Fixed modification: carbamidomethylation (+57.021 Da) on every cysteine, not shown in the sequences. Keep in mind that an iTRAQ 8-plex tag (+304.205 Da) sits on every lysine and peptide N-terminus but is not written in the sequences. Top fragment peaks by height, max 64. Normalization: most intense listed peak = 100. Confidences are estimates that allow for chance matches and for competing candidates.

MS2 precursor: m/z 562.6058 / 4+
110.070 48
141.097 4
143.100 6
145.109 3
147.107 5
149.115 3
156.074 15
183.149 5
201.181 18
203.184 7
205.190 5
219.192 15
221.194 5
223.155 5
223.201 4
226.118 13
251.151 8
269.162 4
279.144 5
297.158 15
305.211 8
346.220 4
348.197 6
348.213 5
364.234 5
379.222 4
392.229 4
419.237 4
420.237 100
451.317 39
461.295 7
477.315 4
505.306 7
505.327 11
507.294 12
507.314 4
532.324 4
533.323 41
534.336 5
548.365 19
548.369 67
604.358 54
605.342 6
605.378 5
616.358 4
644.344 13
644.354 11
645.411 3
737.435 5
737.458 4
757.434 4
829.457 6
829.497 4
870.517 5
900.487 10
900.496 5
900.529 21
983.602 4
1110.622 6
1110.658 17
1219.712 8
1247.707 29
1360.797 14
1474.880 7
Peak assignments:
imm H 110.070
int(IH-CO) 223.155
int(PQ) 226.118
int(IH) 251.151
tag ion 305.211
int(IHI) 364.234
int(APIH) 419.237
b1 420.237
y1 451.317
int(IHIL) 477.315
a2 505.327
int(PQAPI) 507.294
b2 533.323
y2 548.369
b3 604.358
int(PQAPIH) 644.344
b11^2 737.435
b5 829.457
b6 900.496
b8 1110.658
a9 1219.712
b9 1247.707
b10 1360.797
Candidates, best first:
  DIAPQAPIHILIIPK - 50%
  DIAPQAPIHILLIPK - 50%
Observed mass: 2246.394 Da

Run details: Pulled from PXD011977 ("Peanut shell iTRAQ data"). The biological source of the sample is Arachis hypogaea. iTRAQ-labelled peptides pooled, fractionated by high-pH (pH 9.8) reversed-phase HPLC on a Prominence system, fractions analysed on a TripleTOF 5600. Experimental condition: run type: fraction series; material: shell; extract: high-pH reversed-phase peptide fraction; itraq channels: mixed treatment conditions. The digestion used trypsin. The instrument was TripleTOF 5600.